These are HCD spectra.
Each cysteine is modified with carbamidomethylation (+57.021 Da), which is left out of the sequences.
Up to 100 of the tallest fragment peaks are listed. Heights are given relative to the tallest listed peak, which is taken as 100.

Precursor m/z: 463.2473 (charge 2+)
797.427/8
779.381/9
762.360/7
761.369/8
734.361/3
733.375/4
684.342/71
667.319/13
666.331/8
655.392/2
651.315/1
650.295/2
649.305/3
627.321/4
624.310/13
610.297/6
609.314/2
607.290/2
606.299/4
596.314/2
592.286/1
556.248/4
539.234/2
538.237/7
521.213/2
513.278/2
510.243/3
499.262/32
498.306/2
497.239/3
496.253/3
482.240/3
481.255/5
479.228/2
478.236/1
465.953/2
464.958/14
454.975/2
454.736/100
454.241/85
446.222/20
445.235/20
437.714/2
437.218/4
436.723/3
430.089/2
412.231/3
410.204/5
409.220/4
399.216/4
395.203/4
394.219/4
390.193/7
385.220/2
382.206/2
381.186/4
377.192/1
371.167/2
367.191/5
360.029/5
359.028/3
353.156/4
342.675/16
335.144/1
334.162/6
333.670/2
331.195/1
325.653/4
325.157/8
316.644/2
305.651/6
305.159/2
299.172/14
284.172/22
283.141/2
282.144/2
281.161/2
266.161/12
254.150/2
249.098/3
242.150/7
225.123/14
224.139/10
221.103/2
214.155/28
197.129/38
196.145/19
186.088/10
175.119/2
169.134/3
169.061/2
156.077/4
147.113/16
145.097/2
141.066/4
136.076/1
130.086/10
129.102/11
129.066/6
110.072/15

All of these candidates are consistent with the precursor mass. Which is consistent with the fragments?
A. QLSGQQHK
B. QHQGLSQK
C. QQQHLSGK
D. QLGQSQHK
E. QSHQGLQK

(D)

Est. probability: 0.99
Peak identities: 147.113 is y1, 284.172 is y2, 412.231 is y3, 499.262 is y4, 627.321 is y5, 684.342 is y6, 342.675 is y6^2+, 797.427 is y7, 399.216 is y7^2+, 242.150 is b2, 299.172 is b3, 779.381 is b7, 390.193 is b7^2+, 129.102 is y1-18, 130.086 is y1-17, 266.161 is y2-18, 394.219 is y3-18, 395.203 is y3-17, 481.255 is y4-18, 482.240 is y4-17, 609.314 is y5-18, 610.297 is y5-17, 305.159 is y5-18^2+, 305.651 is y5-17^2+, 666.331 is y6-18, 667.319 is y6-17, 333.670 is y6-18^2+, 334.162 is y6-17^2+, 224.139 is b2-18, 225.123 is b2-17, 281.161 is b3-18, 282.144 is b3-17, 409.220 is b4-18, 410.204 is b4-17, 496.253 is b5-18, 497.239 is b5-17, 624.310 is b6-18, 761.369 is b7-18, 762.360 is b7-17, 381.186 is b7-18^2+, 214.155 is a2, 454.241 is precursor-18^2+, 454.736 is precursor-17^2+, 186.088 is int. GQ, 335.144 is int. SQH-18, 353.156 is int. SQH, 110.072 is imm(H)